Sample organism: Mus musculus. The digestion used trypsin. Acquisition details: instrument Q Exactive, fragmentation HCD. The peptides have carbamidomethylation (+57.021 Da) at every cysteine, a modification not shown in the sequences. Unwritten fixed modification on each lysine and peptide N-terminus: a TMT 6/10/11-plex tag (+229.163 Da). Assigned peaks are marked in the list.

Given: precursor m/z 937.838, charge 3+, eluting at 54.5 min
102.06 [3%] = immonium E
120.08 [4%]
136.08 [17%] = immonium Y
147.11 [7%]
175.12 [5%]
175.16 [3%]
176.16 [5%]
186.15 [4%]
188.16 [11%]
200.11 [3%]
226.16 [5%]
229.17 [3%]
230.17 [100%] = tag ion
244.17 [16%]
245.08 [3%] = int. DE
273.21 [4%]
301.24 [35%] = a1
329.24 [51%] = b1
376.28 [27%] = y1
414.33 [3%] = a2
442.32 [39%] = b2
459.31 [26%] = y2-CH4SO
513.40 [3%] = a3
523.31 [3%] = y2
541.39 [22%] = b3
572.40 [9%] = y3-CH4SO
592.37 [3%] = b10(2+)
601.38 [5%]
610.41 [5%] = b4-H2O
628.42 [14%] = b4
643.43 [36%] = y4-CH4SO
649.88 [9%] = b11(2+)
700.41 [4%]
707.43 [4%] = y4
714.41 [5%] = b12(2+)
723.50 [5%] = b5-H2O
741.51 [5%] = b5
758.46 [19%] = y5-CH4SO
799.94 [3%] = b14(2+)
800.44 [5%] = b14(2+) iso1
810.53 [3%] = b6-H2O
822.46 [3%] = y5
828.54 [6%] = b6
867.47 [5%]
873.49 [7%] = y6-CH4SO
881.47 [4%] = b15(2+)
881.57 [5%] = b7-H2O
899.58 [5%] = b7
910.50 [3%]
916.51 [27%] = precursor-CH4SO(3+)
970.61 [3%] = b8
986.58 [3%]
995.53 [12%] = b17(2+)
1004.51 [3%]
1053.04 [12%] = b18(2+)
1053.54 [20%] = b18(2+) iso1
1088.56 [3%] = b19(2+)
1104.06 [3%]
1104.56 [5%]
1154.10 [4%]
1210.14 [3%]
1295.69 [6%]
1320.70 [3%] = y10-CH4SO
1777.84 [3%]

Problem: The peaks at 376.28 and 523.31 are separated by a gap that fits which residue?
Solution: A gap of 147.03 fits methionine (M) with oxidation, residue mass 147.04.

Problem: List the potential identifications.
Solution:
#1 VLVSLSAAGRDEGNYLDDALM(ox)K [very strong, 99%]

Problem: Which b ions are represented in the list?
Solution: b1, b2, b3, b4, b5, b6, b7, b8, b10, b11, b12, b14, b15, b17, b18 and b19.